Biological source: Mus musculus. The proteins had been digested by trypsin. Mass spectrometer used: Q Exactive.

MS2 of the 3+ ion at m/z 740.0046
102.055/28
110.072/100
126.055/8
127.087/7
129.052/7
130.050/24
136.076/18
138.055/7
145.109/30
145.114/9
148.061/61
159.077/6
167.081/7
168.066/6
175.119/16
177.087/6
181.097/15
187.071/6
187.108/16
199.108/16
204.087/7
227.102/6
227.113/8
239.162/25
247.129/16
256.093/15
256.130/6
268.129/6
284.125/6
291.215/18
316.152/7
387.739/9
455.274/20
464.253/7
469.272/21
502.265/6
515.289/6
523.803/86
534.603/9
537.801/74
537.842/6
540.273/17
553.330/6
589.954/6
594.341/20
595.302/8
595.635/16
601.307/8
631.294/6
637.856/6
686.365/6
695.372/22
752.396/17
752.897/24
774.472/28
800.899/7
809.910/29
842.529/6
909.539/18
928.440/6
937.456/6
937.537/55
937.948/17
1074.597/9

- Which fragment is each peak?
  y1 +E = 148.061, y2 +V = 247.129, b5 = 774.472, b5^2 = 387.739, b6 +Y = 937.537, b6^2 = 469.272, b7 +H = 1074.597, b7^2 = 537.801, b8^2 +L = 594.341, b9^2 +S = 637.856, b10^2 +D = 695.372, b11^2 +N = 752.396, b12^2 +D = 809.910, y1-18 = 130.050, b10-18^2 = 686.365, b12-18^2 = 800.899, b15-98^2 = 937.456, a6 = 909.539, int DA-28 = 159.077, int DA = 187.071, int LSD = 316.152, Imm-E = 102.055, Imm-H = 110.072, Imm-Y = 136.076, intact tag = 145.109, b11^2 13C = 752.897

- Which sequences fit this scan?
  1. [+144.1021]-VK[+144.1021]GSNYHLSDNDAS[+79.9663]DVE: 98%

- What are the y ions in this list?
  y1 and y2.

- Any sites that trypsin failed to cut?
  1 found, after K2.

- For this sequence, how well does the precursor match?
  That is an error of +4.0 ppm, since the calculated m/z is 740.0016.

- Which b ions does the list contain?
  b5, b6, b7, b8, b9, b10, b11 and b12.